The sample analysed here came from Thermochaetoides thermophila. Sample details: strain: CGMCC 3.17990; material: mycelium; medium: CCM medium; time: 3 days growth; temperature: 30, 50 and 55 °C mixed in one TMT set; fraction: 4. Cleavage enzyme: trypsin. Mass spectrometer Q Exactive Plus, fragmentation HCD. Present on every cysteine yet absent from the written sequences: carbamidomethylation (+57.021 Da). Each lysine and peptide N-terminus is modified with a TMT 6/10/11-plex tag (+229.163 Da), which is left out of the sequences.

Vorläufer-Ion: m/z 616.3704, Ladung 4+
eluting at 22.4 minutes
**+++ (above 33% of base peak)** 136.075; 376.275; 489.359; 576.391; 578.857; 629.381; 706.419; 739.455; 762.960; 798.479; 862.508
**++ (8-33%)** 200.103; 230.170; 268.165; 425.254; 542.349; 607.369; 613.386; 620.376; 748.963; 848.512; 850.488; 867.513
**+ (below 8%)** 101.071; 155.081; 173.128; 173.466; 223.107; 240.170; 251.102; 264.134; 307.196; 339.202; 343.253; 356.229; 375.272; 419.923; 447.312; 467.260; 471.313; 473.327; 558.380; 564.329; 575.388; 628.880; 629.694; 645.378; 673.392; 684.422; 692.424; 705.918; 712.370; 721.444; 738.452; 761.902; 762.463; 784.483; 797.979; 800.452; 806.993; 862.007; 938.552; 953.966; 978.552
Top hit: IQAAADKTPGLAQYSIK (99%)
Elemental formula: C103[13C]12H191N24[15N]3O31; Error: +0.5 ppm; Matched intensity: 84%; Protein: T-complex protein 1 subunit theta-like protein (CTHT_0026160, G0S6B5); Residues: 423-439; Precursor neutral mass: 2461.452 Da; Residues whose order the peaks leave open: D6-K7, P9-G10
Identified fragments: 376.275 (y1), 489.359 (y2), 576.391 (y3), 739.455 (y4), 867.513 (y5), 938.552 (y6), 343.253 (b1), 471.313 (b2), 542.349 (b3), 613.386 (b4), 684.422 (b5), 578.857 (b7^2+), 629.381 (b8^2+), 706.419 (b10^2+), 762.960 (b11^2+), 798.479 (b12^2+), 862.508 (b13^2+), 558.380 (y3-H2O), 721.444 (y4-H2O), 850.488 (y5-NH3), 425.254 (y5-H2O^2+), 620.376 (b8-H2O^2+), 978.552 (b15-H2O^2+), 155.081 (internal-PG), 200.103 (internal-QA), 223.107 (internal-YS-CO), 251.102 (internal-YS), 268.165 (internal-PGL), 339.202 (internal-PGLA), 467.260 (internal-PGLAQ), 645.378 (internal-ADKT), 101.071 (immonium Q), 136.075 (immonium Y), 230.170 (cleaved tag)